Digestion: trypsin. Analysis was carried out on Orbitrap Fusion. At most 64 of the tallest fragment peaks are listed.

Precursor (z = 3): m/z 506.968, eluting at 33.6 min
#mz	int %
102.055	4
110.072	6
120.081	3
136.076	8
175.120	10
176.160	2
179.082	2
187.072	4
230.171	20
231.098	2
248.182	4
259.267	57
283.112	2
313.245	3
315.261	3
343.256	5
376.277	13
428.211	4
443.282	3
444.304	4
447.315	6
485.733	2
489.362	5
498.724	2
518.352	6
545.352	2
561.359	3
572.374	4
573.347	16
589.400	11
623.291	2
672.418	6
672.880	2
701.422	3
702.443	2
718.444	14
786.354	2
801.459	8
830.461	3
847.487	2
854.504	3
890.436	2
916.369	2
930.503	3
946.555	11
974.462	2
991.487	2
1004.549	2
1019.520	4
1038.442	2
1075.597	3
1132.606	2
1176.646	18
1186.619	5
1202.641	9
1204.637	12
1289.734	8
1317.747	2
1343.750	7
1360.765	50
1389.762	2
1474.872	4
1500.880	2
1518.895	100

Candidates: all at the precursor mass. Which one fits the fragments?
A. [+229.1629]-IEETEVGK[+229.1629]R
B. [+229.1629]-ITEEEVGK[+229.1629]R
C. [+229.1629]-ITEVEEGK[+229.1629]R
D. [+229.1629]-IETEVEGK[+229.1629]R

(C)

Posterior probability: 0.99
Labelled peaks: 102.055 is imm(E) | 175.120 is y1+ | 230.171 is whole tag | 315.261 is a1+ | 343.256 is b1+ | 444.304 is b2+ | 545.352 is a3+ | 572.374 is y3-NH3+ | 573.347 is b3+ | 589.400 is y3+ | 672.418 is b4+ | 701.422 is y4-NH3+ | 718.444 is y4+ | 801.459 is b5+ | 830.461 is y5-NH3+ | 847.487 is y5+ | 930.503 is b6+ | 946.555 is y6+ | 1075.597 is y7+ | 1176.646 is y8+ | 1518.895 is precursor+